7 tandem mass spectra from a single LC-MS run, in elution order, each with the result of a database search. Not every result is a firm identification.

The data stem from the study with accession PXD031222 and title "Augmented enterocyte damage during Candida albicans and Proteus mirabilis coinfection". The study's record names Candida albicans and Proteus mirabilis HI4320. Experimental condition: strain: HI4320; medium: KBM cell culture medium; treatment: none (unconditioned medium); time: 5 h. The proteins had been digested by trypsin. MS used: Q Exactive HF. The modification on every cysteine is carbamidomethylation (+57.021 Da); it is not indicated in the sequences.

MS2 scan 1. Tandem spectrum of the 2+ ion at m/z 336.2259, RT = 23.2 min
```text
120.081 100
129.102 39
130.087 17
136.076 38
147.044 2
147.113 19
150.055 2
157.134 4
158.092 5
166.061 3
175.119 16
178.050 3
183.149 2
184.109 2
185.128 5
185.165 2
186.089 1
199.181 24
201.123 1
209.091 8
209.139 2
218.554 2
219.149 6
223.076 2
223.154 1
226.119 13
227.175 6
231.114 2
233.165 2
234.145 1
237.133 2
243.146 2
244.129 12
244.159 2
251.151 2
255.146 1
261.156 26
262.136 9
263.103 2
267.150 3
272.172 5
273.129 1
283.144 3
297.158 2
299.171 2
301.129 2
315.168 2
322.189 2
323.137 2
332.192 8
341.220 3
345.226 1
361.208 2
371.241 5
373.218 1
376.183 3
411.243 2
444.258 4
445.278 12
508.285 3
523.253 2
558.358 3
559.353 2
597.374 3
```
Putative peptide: no confident match

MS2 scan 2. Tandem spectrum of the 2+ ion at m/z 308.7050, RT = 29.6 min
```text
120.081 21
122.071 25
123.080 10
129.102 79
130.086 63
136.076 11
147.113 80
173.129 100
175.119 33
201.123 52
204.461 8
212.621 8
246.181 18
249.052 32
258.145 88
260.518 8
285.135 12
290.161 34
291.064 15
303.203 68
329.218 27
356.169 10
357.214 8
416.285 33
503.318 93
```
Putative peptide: none found

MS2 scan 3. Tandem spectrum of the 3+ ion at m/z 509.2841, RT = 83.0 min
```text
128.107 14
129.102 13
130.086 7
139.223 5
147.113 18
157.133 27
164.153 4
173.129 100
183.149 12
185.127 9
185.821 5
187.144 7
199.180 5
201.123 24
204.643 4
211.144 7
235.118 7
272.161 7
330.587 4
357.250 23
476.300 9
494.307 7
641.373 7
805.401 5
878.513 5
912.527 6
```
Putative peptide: unidentified

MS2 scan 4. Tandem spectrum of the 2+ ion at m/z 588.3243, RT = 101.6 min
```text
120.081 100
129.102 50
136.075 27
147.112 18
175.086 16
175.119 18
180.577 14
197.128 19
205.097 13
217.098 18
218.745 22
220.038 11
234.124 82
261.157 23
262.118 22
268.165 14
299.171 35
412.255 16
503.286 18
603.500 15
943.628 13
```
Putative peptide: unidentified

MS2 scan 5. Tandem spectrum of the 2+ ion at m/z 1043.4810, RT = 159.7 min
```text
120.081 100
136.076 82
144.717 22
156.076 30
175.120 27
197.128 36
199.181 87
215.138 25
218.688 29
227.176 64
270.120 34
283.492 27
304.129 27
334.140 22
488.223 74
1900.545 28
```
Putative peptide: IIYTGSYEEVEQWFANH
How sure: probable
Explained intensity: 66%
Backbone bonds with an ion: 4 of 16
Species: Proteus mirabilis
Fragment annotation:
| m/z | ion |
|---|---|
| 156.076 | y1 |
| 270.120 | y2 |
| 488.223 | y4 |
| 227.176 | b2 |
| 199.181 | a2 |
| 120.081 | immonium F |
| 136.076 | immonium Y |

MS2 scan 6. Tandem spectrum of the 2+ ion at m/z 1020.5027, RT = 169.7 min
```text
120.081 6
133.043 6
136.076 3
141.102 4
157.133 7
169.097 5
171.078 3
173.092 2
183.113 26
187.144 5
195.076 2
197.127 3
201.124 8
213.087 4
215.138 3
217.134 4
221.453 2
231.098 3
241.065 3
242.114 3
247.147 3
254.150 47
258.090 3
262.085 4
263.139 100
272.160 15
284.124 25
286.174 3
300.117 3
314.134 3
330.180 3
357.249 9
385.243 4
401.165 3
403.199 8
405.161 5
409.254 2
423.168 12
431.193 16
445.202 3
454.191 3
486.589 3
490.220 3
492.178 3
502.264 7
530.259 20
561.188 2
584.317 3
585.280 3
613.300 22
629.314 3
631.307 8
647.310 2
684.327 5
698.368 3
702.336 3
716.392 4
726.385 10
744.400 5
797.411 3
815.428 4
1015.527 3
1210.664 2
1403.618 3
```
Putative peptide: unknown

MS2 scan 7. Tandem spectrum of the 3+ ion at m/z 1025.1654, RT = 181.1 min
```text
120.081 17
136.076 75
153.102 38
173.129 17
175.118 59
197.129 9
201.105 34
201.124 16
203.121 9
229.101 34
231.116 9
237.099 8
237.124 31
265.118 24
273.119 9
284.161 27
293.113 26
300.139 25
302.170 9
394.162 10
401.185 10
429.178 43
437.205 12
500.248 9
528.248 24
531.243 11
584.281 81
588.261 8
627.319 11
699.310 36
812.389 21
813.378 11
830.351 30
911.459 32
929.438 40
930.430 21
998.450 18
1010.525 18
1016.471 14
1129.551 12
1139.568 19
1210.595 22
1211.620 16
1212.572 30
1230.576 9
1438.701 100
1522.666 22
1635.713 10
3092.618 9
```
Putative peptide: not identified